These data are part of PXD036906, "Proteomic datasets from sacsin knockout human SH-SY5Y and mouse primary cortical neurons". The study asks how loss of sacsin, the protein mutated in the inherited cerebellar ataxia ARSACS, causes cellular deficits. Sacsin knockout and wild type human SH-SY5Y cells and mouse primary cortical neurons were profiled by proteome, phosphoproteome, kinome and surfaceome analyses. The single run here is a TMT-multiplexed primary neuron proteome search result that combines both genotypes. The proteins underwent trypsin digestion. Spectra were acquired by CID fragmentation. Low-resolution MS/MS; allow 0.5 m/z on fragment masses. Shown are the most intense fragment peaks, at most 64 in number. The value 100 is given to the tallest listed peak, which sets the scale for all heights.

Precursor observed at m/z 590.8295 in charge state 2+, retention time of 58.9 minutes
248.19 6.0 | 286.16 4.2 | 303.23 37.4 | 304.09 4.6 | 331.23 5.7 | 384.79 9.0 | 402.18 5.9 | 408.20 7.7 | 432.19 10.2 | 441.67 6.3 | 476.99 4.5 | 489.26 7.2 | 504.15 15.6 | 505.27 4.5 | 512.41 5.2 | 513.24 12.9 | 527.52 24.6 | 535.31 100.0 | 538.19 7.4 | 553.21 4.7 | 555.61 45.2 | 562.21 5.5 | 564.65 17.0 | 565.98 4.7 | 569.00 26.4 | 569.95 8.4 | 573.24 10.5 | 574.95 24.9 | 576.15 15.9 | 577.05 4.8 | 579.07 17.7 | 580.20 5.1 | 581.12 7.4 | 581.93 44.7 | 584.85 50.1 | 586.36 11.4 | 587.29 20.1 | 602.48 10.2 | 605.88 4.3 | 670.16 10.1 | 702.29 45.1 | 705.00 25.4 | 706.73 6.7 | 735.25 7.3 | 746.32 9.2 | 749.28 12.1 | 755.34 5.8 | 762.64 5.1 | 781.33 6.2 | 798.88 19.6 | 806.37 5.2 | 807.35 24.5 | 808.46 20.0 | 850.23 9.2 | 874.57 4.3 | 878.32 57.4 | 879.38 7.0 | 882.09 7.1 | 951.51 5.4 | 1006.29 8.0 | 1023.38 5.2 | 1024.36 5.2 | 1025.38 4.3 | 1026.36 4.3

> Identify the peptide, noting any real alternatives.
(+229.16)-TASLFEQR (near certain, 99%)

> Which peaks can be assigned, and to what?
y2-NH3+ (286.16), y2+ or a1+ (303.23), b1+ (331.23), b2+ (402.18), y3+ (432.19), b3+ (489.26), y4-NH3+ (562.21), y4+ (579.07), y4+ M+1 (580.20), precursor-H2O++ (581.93), b4+ (602.48), b5+ (749.28), y7+ (850.23), b6+ (878.32), b6+ M+1 (879.38), b7+ (1006.29)